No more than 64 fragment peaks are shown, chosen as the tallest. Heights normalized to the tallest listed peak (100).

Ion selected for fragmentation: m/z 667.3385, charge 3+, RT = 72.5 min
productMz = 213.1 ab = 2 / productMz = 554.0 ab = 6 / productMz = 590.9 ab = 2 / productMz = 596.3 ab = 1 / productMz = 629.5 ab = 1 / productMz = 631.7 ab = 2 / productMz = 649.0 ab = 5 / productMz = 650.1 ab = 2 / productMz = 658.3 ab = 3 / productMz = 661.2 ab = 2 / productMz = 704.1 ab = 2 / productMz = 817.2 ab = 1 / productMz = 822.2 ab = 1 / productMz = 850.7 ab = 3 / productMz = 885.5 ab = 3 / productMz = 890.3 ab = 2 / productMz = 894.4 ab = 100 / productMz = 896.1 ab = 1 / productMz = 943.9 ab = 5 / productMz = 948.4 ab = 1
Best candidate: IVSGDTDNHLMLVDLTEK (high)
Modifications: none
Molecular formula: C85H142N22O31S
Calculated mass: 1998.9932 Da
Mass error: +0.2 ppm
Intensity explained: 82%
Cleavages seen: 4 of 17
Neutral mass: 1998.994 Da
Stretches of unproven order: G4-L12, V13-K18
Explained peaks: 704.1 [y6] | 850.7 [y15^2] | 894.4 [y16^2] | 943.9 [y17^2] | 213.1 [b2] | 649.0 [b12^2] | 885.5 [y16-H2O^2]

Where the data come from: The peptides result from digestion with trypsin. Measured on Orbitrap Fusion Lumos (CID). The fragment scans are low resolution (about ±0.5 m/z).